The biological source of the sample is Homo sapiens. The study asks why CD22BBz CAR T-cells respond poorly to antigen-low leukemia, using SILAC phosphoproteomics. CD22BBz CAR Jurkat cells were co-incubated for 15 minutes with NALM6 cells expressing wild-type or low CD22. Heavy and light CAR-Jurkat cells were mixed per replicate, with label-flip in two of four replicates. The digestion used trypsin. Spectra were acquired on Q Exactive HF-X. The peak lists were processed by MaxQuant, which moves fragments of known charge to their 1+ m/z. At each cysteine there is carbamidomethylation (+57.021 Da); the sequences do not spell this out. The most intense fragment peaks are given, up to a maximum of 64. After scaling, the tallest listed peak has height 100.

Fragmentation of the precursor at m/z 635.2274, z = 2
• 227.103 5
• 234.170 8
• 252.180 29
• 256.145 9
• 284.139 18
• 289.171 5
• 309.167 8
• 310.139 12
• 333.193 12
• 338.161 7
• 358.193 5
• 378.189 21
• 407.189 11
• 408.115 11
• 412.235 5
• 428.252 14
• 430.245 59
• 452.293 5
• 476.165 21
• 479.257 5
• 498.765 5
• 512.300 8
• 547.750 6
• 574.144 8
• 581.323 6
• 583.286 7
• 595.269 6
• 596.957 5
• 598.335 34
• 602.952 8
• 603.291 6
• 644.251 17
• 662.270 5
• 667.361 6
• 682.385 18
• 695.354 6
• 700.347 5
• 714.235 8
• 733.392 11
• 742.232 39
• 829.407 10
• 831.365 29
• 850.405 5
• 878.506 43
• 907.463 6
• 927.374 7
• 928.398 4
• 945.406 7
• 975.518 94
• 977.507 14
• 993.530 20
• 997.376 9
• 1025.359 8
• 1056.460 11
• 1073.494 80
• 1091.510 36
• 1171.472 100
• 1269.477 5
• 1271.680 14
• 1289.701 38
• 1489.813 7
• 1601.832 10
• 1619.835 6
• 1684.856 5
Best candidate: S[Phospho]RT[Phospho]S[Phospho]PAPWK (very high, 98%)
Modified residues: phosphorylation on S1, phosphorylation on T3 and phosphorylation on S4
Molecular formula: C46H75N14O22P3
Precursor mass error: +0.7 ppm
Backbone bonds with an ion: 3 of 8
Source protein: Serine/arginine repetitive matrix protein 2 (SRRM2, Q9UQ35)
Residues: 1854-1862
Organism: Homo sapiens
Neutral mass: 1268.440 Da
Interpreted peaks: 333.19 = y2; 412.24 = y3-H2O; 430.25 = y3; 574.14 = b4-H3PO4; 598.34 = y5; 667.36 = y6-H3PO4; 742.23 = b6-H3PO4; 1025.36 = b8-H3PO4